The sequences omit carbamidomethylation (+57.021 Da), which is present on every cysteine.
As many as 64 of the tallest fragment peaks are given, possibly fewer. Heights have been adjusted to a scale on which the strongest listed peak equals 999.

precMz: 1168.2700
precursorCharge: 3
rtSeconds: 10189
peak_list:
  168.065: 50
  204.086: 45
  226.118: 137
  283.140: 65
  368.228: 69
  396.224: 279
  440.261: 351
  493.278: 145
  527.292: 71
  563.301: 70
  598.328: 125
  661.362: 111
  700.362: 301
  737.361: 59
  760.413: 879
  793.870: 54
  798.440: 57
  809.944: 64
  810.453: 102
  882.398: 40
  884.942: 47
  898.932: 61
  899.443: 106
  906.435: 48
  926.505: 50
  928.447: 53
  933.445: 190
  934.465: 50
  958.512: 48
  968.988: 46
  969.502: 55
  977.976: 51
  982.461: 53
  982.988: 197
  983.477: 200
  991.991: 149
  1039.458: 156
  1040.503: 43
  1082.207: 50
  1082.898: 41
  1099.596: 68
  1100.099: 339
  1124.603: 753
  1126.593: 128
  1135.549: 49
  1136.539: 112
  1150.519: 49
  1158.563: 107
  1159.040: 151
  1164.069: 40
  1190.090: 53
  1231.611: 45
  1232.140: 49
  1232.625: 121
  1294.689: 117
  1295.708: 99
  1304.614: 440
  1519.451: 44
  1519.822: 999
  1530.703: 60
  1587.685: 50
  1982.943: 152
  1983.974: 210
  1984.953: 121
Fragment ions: 440.261: y4, 527.292: y5, 598.328: y6, 798.440: y8, 926.505: y9, 1124.603: y11, 1294.689: y13, 1519.822: y15, 760.413: y15 2+, 809.944: y16 2+, 1099.596: y22 2+, 982.461: b9, 1039.458: b10, 1136.539: b11, 1304.614: b13, 793.870: b16 2+, 898.932: b18 2+, 1982.943: b20, 991.991: b20 2+, 1040.503: b21 2+, 1126.593: y23-NH3 2+, 226.118: b3-H2O, 933.445: b19-H2O 2+, 982.988: b20-H2O 2+, 983.477: b20-NH3 2+, 283.140: internal-PQG, 396.224: internal-QGPL, 493.278: internal-PQGPL, 810.453: y16 2+ 13C, 1100.099: y22 2+ 13C
Best match: VSGEEELHTGPPAPQGPLSVPQGLPTQSLASPPAR isolated at M+1, probability 0.80 or VSGEEELHTGPPAPQ[Deamidated]GPLSVPQGLPTQSLASPPAR, probability 0.05
The extra dalton could be deamidation or an isotope peak.
Neutral mass: 3501.788 Da (M+1 peak)

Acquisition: The sample was sourced from Homo sapiens. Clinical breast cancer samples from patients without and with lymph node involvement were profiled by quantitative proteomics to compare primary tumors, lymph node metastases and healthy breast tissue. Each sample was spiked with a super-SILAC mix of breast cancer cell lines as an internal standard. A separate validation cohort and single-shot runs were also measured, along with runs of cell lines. Protease for the digest: trypsin. Frag. method: HCD.